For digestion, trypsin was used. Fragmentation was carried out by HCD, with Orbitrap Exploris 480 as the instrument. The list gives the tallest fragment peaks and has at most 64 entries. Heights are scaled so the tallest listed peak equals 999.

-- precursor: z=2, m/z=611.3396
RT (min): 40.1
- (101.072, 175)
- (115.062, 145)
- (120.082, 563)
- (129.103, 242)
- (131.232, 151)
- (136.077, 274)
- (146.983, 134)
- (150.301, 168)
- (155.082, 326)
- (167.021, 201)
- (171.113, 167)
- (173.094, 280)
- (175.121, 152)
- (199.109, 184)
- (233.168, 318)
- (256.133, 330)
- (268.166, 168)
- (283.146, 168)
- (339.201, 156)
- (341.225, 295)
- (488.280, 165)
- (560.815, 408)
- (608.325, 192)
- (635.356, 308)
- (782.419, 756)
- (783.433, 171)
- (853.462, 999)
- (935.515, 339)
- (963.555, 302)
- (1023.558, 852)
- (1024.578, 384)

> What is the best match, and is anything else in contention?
{"TPGLAFFALER": 0.99}

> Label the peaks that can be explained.
imm(F) 120.08 | int. PG 155.08 | a2 171.11 | y1 175.12 | b2 199.11 | b3 256.13 | int. PGL 268.17 | y4 488.28 | y10++ 560.82 | y5 635.36 | y6 782.42 | y7 853.46 | y9 1023.56

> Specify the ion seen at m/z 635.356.
You are looking at y5 at m/z 635.356, which corresponds to the last 5 residues (FALER), charge 1+.